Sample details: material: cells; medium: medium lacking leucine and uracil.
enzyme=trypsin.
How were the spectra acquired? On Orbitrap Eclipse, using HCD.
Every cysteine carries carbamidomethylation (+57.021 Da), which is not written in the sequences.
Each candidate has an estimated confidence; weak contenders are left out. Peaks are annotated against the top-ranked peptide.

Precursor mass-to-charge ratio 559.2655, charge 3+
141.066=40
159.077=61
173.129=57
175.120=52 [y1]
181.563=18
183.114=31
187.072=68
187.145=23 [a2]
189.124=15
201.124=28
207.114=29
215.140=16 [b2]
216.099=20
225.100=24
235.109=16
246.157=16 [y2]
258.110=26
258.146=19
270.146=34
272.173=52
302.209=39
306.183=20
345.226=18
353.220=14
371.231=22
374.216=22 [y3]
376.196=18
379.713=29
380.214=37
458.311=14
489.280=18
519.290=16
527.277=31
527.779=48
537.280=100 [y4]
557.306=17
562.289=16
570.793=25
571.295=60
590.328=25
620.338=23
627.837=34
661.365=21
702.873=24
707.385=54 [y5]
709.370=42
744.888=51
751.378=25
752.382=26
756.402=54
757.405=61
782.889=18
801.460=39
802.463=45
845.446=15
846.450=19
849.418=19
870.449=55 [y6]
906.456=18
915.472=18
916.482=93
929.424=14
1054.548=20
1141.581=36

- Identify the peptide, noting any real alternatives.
  ITNENSM[Oxidation]YK[Acetyl]YQAR
Confidence in the match: confident
Also possible: none found

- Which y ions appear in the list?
  y1, y2, y3, y4, y5 and y6.